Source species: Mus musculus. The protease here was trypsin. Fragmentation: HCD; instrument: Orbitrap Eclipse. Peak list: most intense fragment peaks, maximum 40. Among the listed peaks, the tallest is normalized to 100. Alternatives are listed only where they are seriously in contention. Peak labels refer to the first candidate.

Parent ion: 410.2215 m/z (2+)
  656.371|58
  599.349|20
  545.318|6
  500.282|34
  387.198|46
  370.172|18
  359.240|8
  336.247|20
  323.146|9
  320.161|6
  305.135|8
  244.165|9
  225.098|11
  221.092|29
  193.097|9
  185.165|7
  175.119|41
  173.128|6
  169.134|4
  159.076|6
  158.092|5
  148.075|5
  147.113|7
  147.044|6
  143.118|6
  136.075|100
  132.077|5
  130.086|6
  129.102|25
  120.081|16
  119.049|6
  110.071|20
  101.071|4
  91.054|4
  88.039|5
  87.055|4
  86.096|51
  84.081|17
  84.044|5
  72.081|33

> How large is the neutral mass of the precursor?
818.428 Da, the result of (m/z minus 1.00728) times 2.

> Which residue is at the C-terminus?
It is arginine (R).

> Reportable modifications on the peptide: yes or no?
None.

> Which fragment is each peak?
mz,ion
175.119,y(1) +R
387.198,y(3) +PD
500.282,y(4) +L
599.349,y(5) +V
656.371,y(6) +G
221.092,b(2) +YG
320.161,b(3) +V
158.092,y(1)-17
370.172,y(3)-17
193.097,a(2)
72.081,imm V
86.096,imm L/I
88.039,imm D
136.075,imm Y

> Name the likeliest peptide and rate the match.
{"YGVLPDR": "high"}